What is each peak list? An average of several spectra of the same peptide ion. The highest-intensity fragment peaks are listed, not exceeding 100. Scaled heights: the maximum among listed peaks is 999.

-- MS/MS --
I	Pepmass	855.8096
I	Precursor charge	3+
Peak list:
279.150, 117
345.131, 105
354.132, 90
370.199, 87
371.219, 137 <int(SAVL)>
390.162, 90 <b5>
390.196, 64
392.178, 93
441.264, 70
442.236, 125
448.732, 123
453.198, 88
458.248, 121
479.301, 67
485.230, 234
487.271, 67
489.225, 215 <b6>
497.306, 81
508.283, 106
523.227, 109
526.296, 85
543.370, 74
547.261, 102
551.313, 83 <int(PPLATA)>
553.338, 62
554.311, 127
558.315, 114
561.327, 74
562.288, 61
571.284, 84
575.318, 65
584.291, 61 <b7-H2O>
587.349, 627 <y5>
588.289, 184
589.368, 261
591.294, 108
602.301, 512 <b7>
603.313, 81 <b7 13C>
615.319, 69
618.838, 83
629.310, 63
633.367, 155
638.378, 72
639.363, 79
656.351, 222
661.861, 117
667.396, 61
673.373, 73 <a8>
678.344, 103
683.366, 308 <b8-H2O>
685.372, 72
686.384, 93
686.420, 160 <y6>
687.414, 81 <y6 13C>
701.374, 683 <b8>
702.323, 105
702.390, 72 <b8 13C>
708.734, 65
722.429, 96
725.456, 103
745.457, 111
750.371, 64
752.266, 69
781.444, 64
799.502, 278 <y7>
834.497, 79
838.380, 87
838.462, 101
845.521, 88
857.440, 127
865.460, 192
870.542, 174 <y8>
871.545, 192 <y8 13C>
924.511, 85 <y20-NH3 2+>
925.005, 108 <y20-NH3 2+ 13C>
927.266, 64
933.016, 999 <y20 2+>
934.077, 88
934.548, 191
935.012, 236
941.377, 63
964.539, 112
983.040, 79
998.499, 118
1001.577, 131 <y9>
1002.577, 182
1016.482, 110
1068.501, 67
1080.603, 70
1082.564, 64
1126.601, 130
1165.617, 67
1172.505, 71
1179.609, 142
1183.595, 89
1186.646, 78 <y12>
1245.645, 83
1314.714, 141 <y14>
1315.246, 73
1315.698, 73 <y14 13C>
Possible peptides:
1. GSSSAVLVPPLATAAGGGAMALVPVLMK (90%)
Formula: C114H197N29O33S2
Share of listed intensity explained: 41%
Bond coverage: 11 of 27
Stretches of unproven order: G1-A5, P9-A14, A15-G16, G17-A19, P24-K28

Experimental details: Species of origin: Zea mays. Fragmentation was carried out by CID.